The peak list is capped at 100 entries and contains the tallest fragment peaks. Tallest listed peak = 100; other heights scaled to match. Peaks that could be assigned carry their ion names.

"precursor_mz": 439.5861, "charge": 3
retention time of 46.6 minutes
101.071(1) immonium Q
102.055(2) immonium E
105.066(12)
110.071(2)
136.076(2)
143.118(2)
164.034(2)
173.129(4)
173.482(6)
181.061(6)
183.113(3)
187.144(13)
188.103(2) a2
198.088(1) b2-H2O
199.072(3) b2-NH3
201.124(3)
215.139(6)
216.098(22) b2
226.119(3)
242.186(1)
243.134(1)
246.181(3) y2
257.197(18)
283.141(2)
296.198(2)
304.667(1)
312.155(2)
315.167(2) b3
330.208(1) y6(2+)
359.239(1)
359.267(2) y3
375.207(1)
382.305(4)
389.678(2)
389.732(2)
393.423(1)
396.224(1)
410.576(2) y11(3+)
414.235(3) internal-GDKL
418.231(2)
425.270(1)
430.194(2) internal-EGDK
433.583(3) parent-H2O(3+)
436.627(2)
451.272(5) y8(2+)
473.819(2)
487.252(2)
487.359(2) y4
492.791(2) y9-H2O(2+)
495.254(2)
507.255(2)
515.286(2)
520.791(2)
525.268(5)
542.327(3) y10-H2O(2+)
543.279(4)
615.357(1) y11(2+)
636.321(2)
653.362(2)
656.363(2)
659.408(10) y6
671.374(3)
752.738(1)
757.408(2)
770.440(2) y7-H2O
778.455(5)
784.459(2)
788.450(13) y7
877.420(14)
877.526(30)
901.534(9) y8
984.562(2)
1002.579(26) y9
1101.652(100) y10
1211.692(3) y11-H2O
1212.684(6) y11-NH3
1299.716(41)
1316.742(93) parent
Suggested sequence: SQVTLEGDKLKV
Estimated confidence: 0.99
Alternative assignments: none in contention
Molecular formula: C57H101N15O20; Calculated monoisotopic mass: 1315.7347 Da; Explained intensity: 58%; Backbone bonds with an ion: 9 of 11; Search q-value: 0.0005; Protein: Electron transfer flavoprotein subunit beta (ETFB, P38117); Taxon: Homo sapiens; Measured neutral mass: 1315.736 Da

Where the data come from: The sample was taken from Homo sapiens. The sample: run type: fraction series; strain: SK-N-MC expressing HLA-A*02:01; material: cells; health: Ewing sarcoma; treatment: untreated; extract: HLA class I peptides (bb7.2 immunoprecipitation); fraction: 9. Sample preparation did not include digestion with a protease. Instrument used: Orbitrap Fusion.